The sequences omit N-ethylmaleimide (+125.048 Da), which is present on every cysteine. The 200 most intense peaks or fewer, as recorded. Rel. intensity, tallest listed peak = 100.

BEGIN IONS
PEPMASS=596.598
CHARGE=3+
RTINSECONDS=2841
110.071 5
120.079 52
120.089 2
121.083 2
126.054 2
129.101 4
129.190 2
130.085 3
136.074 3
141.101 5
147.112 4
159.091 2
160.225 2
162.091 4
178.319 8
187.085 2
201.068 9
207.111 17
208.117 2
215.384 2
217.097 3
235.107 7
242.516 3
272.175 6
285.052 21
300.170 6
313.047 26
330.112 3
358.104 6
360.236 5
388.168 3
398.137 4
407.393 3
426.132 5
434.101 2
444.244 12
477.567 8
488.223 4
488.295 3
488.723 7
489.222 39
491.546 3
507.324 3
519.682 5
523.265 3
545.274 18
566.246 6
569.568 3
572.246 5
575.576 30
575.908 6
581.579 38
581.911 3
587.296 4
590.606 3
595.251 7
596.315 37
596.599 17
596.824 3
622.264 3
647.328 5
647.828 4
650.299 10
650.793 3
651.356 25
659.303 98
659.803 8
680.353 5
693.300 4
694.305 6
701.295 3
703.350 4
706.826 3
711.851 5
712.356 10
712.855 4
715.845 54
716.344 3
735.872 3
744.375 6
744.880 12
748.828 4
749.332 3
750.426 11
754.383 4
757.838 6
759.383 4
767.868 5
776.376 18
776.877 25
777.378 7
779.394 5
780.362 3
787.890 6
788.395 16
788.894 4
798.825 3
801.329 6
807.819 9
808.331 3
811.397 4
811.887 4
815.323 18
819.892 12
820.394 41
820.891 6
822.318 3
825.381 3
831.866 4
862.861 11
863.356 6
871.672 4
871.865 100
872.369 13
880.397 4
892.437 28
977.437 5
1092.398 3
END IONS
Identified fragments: 147.112 [y1+ +K]; 360.236 [y3+ +GR]; 488.295 [y4+ +Q]; 651.356 [y5+ +Y]; 750.426 [y6+ +V]; 444.244 [y7++ +H]; 545.274 [y9++ +SD]; 659.303 [y10++ +C]; 715.845 [y11++ +I]; 477.567 [y11+++]; 780.362 [y12++ +E]; 358.104 [b2+ +CE]; 519.682 [b7++]; 129.101 [y1-H2O+]; 130.085 [y1-NH3+]; 650.299 [y10-H2O++]; 706.826 [y11-H2O++]; 201.068 [a1+]; 330.112 [a2+]; 590.606 [precursor-H2O+++]; 596.599 [precursor+++]; 110.071 [imm. H]; 136.074 [imm. Y]; 659.803 [y10++ isotope]; 716.344 [y11++ isotope]
Proposed peptide: CEICSDHVYQGRK
P(correct): 0.99
Modified residues: only the fixed ones | Chemical formula: C75H114N22O25S2 | Calculated mass: 1786.7767 Da | Explained intensity: 27% | Backbone bonds with an ion: 10 of 12 | Residues whose order the peaks leave open: S5-D6, G11-R12

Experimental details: Organisms in this study: Yarrowia lipolytica and Rhodotorula toruloides. Conditions of this sample: strain: IFO0880; material: cells; method: label-free data-dependent acquisition, Orbitrap Fusion Lumos. Enzymatic digestion was performed using trypsin. MS2 fragmentation method: HCD.